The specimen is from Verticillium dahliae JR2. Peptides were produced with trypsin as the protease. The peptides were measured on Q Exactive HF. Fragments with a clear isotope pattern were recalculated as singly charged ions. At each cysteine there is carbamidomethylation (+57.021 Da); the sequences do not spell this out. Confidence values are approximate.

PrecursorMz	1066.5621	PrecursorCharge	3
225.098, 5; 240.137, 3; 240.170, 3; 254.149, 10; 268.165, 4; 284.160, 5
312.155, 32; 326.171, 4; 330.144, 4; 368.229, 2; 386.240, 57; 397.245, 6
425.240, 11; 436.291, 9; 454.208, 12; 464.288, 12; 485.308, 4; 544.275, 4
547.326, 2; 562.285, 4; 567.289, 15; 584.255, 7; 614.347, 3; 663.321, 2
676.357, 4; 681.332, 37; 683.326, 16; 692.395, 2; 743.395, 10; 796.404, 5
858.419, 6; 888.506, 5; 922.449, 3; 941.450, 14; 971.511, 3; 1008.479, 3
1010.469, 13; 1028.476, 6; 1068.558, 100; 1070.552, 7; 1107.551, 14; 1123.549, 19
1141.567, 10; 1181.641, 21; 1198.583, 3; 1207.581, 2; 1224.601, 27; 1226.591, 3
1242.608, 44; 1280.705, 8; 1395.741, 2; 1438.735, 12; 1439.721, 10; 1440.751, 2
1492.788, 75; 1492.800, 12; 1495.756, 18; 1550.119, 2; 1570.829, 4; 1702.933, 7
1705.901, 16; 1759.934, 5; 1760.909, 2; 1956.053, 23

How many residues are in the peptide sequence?
The peptide is 30 residues long.

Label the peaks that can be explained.
y4 (386.24) | y5 +V (485.31) | y6 +E (614.35) | y7 +E (743.40) | y8 +D (858.42) | y9 +L (971.51) | y10 +P (1068.56) | y11 +L (1181.64) | y12 +V (1280.71) | y13 +D (1395.74) | y14 +P (1492.79) | y16 +PL (1702.93) | y17 +G (1759.93) | y19 +PV (1956.05) | b2 +SH (225.10) | b4 +TQ (454.21) | b5 +I (567.29) | b6 +N (681.33) | b8 +PY (941.45) | b9 +S (1028.48) | b10 +I (1141.57) | b11 +T (1242.61) | b13 +PV (1438.74) | b14 +G (1495.76) | b16 +PL (1705.90) | y4-H2O (368.23) | b6-H2O (663.32) | b9-H2O (1010.47) | b10-H2O (1123.55) | b10-H2O²⁺ (562.29) | b11-H2O (1224.60) | internal PVG (254.15) | internal GPL (268.17) | internal PDV (312.16) | internal LPD (326.17) | internal LPDV (425.24) | internal PVGPL (464.29) | internal PLDEE (584.26) | internal PLDEEV (683.33)

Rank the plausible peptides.
- SHTQINPYSITPVGPLPDVLPLDEEVPAAK [secure, 99%]

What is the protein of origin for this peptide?
GST C-terminal domain-containing protein (BJF96_g2439, A0A2J8DIH4), residues 314 to 343.